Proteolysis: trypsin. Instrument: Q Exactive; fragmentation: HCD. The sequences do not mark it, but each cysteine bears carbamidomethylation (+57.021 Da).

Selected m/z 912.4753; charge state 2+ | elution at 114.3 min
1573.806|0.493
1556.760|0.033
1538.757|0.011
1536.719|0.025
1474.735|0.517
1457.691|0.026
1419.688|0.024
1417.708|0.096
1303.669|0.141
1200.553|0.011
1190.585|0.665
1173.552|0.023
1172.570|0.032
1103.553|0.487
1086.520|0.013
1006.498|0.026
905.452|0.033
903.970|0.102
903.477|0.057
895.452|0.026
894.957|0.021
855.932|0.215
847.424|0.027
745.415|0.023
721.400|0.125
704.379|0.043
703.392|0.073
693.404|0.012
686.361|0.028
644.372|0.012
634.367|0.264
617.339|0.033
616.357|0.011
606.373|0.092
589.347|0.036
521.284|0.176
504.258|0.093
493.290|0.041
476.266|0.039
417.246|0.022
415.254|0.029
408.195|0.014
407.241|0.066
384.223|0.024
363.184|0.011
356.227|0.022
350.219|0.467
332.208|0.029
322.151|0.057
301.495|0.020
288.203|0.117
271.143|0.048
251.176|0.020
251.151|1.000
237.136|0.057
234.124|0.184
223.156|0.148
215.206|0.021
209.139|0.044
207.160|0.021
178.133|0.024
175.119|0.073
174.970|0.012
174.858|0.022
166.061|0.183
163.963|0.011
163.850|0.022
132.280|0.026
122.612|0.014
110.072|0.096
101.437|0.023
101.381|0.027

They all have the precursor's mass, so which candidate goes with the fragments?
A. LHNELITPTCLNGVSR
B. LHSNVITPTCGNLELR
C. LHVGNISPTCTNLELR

C; LHVGNISPTCTNLELR.

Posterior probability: 0.99
Fragment ions:
110.072 H immonium
175.119 y1
209.139 internal HV-CO
223.156 a2
237.136 internal HV
251.151 b2
271.143 internal VGN
288.203 y2
332.208 b3-H2O
350.219 b3
384.223 internal VGNI
407.241 b4
417.246 y3
493.290 a5
504.258 b5-NH3
521.284 b5
606.373 a6
616.357 b6-H2O
617.339 b6-NH3
634.367 b6
644.372 y5
693.404 a7
703.392 b7-H2O
704.379 b7-NH3
721.400 b7
745.415 y6
847.424 y15-NH3(2+)
855.932 y15(2+)
903.477 prec-H2O(2+)
903.970 prec-NH3(2+)
905.452 y7
1006.498 y8
1086.520 y9-NH3
1103.553 y9
1172.570 y10-H2O
1173.552 y10-NH3
1190.585 y10
1303.669 y11
1417.708 y12
1474.735 y13
1573.806 y14